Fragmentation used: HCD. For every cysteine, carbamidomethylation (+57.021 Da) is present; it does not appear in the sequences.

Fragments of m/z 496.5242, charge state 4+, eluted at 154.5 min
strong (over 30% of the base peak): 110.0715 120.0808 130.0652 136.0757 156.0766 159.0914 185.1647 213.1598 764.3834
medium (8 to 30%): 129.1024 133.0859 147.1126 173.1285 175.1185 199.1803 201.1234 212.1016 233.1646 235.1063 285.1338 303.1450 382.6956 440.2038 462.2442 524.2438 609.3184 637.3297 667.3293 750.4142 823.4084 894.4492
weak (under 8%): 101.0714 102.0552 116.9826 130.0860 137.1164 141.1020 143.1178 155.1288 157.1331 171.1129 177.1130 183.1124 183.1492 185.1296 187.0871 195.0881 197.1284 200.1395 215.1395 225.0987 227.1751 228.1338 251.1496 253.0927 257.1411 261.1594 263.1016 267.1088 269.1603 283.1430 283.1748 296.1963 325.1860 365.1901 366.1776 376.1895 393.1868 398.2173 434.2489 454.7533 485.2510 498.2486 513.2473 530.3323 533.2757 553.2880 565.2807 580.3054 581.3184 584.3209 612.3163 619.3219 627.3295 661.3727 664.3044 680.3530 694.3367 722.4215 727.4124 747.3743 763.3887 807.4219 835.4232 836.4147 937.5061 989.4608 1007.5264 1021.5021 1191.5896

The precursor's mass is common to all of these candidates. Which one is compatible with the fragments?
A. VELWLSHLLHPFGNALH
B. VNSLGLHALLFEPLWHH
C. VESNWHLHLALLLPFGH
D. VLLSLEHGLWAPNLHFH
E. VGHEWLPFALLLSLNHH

D: VLLSLEHGLWAPNLHFH. In terms of matched b and y ions, the counts are 2 for A, 1 for B, 1 for C, 10 for D and 2 for E.

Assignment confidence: very strong, 99%
What each peak is: 102.0552 is E immonium | 110.0715 is H immonium | 120.0808 is F immonium | 143.1178 is int GL-CO | 156.0766 is y1+ | 159.0914 is W immonium | 171.1129 is int GL | 173.1285 is int LS-CO | 183.1124 is int LS-H2O | 185.1647 is a2+ | 195.0881 is int HG | 199.1803 is int LL-CO | 200.1395 is int NL-CO | 201.1234 is int LS | 212.1016 is int PN | 213.1598 is b2+ | 227.1751 is int LL | 228.1338 is int NL | 251.1496 is int LH | 267.1088 is int EH | 285.1338 is y2-H2O+ | 303.1450 is y2+ | 325.1860 is int PNL | 365.1901 is int NLH | 382.6956 is y6++ | 398.2173 is int LHF | 440.2038 is y3+ | 462.2442 is int PNLH | 553.2880 is y4+ | 609.3184 is int PNLHF | 667.3293 is y5+ | 764.3834 is y6+ | 835.4232 is y7+ | 1021.5021 is y8+